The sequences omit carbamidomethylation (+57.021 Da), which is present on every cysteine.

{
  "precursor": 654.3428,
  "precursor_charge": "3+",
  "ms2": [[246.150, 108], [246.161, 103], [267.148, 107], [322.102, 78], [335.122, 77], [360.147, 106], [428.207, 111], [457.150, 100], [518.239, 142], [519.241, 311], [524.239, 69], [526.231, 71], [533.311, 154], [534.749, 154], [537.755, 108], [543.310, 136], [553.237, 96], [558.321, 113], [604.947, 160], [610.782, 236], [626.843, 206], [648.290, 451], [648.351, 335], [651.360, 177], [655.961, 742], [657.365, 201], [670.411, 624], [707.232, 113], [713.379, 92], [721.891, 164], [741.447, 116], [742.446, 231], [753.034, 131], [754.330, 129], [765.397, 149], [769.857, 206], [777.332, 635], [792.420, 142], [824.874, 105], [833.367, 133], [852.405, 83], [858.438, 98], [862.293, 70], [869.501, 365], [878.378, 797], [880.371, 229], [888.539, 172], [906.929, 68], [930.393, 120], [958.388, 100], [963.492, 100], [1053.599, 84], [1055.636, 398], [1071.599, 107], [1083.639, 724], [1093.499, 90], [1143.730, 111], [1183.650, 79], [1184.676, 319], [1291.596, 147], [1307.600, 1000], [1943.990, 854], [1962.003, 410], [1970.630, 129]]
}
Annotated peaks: 246.150 -> y2 +AR | 519.241 -> y5 +SAD | 648.290 -> y6 +E | 777.332 -> y7 +E | 878.378 -> y8 +T | 610.782 -> y10^2 +QK[+86.0368] | 1291.596 -> y11 +A | 670.411 -> b6 | 741.447 -> b7 +A | 869.501 -> b8 +Q | 1083.639 -> b9 +K[+86.0368] | 1184.676 -> b10 +T | 657.365 -> b11^2 +E | 721.891 -> b12^2 +E | 765.397 -> b13^2 +S | 858.438 -> b15^2 +AD | 537.755 -> y9-H2O^2 | 533.311 -> b9-H2O^2 | 713.379 -> b12-NH3^2 | 792.420 -> b14-NH3^2 | 1055.636 -> a9 | 648.351 -> parent-H2O^3
Proposed peptide: KVESLIAQK[+86.0368]TEESADAR
Posterior probability: 0.90
Alternative assignments: none in contention
Elemental formula: C82H141N23O32; Theoretical neutral mass: 1960.0113 Da; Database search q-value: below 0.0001; From protein: Laminin subunit beta-1 (Lamb1, P02469); Taxon: Mus musculus; Observed mass: 1960.007 Da; Order not shown by the fragments: K1-I6, A14-D15, A16-R17

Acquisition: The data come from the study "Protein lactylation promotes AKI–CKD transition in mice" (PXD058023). In terms of species, the sample is from Mus musculus. Experimental condition: material: kidney. Peptides were generated by digestion with trypsin. Measured on timsTOF Pro. Peaks come from MaxQuant's processed lists, in which most multiply charged fragments are given as 1+.